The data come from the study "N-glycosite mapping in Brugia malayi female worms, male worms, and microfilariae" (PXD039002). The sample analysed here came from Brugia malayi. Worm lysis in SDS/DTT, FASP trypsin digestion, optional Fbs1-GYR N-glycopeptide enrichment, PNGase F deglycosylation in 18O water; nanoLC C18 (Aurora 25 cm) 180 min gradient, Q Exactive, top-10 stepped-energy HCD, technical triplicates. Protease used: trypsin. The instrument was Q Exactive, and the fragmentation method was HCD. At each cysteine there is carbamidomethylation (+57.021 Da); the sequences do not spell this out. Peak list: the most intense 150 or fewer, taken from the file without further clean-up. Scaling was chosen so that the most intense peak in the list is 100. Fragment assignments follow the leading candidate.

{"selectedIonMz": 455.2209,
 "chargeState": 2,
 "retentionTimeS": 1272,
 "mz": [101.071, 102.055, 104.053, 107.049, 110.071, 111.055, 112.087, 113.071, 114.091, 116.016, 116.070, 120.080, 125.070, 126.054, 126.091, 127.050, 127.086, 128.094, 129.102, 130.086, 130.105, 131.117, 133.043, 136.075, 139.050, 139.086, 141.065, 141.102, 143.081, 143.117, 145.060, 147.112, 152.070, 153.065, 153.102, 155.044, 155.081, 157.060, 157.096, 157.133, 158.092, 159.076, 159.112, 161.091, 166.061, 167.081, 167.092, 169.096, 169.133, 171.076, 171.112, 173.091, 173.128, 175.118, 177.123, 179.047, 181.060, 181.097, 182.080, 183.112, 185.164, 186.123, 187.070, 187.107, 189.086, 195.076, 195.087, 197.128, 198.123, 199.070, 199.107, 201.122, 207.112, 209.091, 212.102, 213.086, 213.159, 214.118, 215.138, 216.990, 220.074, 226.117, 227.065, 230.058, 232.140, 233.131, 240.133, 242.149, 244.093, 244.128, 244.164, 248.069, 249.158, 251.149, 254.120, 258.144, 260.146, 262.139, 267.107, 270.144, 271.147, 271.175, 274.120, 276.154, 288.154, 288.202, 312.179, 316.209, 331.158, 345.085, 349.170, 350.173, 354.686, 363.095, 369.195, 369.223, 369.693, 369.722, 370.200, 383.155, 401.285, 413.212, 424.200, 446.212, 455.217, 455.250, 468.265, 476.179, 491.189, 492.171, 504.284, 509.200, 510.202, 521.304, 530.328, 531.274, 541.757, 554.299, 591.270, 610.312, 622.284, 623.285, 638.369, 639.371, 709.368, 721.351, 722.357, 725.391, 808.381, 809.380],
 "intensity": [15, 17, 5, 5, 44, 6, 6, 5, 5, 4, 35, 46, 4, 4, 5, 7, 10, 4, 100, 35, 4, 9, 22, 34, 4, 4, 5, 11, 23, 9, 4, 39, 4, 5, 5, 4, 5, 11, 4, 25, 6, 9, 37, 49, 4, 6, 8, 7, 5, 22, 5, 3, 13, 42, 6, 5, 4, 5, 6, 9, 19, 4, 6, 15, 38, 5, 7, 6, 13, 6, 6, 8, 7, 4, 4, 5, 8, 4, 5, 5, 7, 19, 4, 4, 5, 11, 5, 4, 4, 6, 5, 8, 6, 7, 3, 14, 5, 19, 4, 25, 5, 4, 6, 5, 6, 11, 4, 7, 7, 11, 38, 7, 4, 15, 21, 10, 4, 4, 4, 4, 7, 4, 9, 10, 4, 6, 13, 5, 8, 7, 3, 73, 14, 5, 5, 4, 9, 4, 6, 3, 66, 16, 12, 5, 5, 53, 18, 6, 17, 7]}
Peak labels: y1-H2O 129.102 | y1-NH3 130.086 | y1-H2O 13C 130.105 | imm(C(cam)) 133.043 | y1 147.112 | a2 161.091 | b2-H2O 171.076 | b2 189.086 | y2-H2O 244.128 | y2 262.139 | b3-H2O 270.144 | b3-H2O 13C 271.147 | b3 288.154 | y3-H2O 331.158 | int CSD-H2O 345.085 | y3 349.170 | y3 13C 350.173 | int CSD 363.095 | parent-H2O++ 446.212 | parent++ 455.217 | int ICSD 476.179 | y4-H2O 491.189 | y4-NH3 492.171 | y4 509.200 | y4 13C 510.202 | y5 622.284 | y5 13C 623.285 | y6 721.351 | y6 13C 722.357 | y7 808.381 | y7 13C 809.380
Proposed sequence: TSVICSDK (99%)
Calculated monoisotopic mass: 908.4273 Da | Precursor error: -0.1 ppm | Share of listed intensity explained: 42% | Protein match: Calcium-transporting ATPase (bma-sca-1, A0A0I9R347) | Residues: 348-355 | Neutral mass: 908.427 Da | Residues whose order the peaks leave open: none